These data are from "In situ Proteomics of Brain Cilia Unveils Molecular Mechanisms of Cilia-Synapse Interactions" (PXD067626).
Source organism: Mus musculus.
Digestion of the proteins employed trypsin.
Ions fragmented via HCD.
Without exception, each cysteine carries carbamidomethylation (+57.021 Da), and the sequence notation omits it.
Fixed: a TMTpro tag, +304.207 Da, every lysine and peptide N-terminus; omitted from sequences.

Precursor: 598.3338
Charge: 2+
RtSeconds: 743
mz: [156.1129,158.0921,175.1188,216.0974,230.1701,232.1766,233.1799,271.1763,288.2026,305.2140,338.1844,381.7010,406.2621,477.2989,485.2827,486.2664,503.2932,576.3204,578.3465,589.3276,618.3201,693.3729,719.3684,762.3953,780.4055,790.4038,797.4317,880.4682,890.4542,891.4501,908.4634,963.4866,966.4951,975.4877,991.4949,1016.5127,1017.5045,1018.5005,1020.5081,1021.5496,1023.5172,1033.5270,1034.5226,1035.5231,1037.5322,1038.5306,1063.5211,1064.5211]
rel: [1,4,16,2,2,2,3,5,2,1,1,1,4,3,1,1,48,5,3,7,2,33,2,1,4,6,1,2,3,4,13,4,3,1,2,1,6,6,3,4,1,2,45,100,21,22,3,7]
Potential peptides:
  TATDSQIR, 99%
Mods: only the fixed ones
Chemical formula: C43[13C]7H87N13[15N]2O18
Calculated monoisotopic mass: 1194.6529 Da
Share of listed intensity explained: 41%
Bond coverage: 7 of 7
From protein: Importin-4 (Ipo4, Q8VI75)
Termini: one end was not made by the enzyme
Annotated peaks:
* 503.29 = y4
* 693.37 = b4
* 175.12 = y1
* 908.46 = b6
* 589.33 = p-H2O^2
* 790.40 = y7
* 271.18 = y2-NH3
* 158.09 = y1-NH3
* 780.41 = b5
* 1021.55 = b7
* 406.26 = b1
* 578.35 = b3
* 477.30 = b2
* 890.45 = b6-H2O
* 216.10 = int(SQ)
* 288.20 = y2
* 719.37 = y6
* 880.47 = a6
* 618.32 = y5
* 762.40 = b5-H2O
* 305.21 = tag ion
* 486.27 = y4-NH3
* 485.28 = y4-H2O